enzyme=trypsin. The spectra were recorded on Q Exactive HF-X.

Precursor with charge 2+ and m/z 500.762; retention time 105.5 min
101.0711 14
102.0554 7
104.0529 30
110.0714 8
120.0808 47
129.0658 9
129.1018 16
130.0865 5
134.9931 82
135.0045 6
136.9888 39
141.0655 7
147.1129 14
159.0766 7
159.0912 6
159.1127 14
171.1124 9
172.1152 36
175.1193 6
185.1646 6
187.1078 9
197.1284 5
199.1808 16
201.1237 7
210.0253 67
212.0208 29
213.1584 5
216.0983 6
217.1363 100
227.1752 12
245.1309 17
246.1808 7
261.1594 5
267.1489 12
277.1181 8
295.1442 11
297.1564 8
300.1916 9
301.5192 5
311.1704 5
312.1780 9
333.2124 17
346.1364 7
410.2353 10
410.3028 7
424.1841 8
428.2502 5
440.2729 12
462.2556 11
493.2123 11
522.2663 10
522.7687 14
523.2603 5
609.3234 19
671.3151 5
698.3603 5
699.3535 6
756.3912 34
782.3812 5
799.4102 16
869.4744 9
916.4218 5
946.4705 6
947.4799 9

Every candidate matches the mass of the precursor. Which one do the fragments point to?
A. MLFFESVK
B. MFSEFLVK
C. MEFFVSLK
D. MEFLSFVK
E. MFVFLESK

It is A, MLFFESVK. b and y ions matched: 8 for A, 3 for B, 2 for C, 3 for D and 3 for E.

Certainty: high
Interpreted peaks: 102.06 is immonium E | 104.05 is immonium M | 120.08 is immonium F | 129.10 is y1-18 | 130.09 is y1-17 | 147.11 is y1 | 217.14 is a2 | 245.13 is b2 | 246.18 is y2 | 333.21 is y3 | 424.18 is internal FFE | 462.26 is y4 | 609.32 is y5 | 756.39 is y6 | 869.47 is y7